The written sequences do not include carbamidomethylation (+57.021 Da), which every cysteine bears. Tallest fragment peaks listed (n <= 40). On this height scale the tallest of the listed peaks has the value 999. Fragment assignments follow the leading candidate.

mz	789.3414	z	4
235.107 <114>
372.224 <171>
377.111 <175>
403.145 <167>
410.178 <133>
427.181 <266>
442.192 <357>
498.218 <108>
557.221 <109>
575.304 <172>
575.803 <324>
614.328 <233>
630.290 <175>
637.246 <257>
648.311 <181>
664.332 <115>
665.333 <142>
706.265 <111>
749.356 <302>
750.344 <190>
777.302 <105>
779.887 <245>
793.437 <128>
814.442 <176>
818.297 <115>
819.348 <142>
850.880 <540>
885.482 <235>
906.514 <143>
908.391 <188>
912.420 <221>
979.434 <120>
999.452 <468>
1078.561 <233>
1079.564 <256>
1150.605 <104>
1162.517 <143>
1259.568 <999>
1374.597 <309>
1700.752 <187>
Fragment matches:
- 648.311: y5
- 749.356: y6
- 912.420: y7
- 999.452: y8
- 1162.517: y9
- 1259.568: y10
- 630.290: y10(2+)
- 1374.597: y11
- 1700.752: y14
- 850.880: y14(2+)
- 235.107: b2
- 637.246: b6
- 908.391: b9
- 979.434: b10
- 819.348: b8-H2O
- 377.111: int NM(ox)D
- 403.145: int ADTD
- 442.192: int DPTQ
Match: YADTDAISAAVNM(ox)DPTQDPYSYTSNYHK
P(correct): 90%
Molecular formula: C136H196N34O51S | Calculated monoisotopic mass: 3153.3509 Da | Explained intensity: 57% | Protein match: Outer membrane protein (PBR_0332, D8DXY3) | Species: Segatella baroniae

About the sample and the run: Species of origin: Segatella baroniae B14. Sample conditions: strain: B14; material: cells; medium: M2-B. The proteins were cleaved with trypsin. Tandem mass spectra were obtained on Q Exactive HF by means of HCD fragmentation.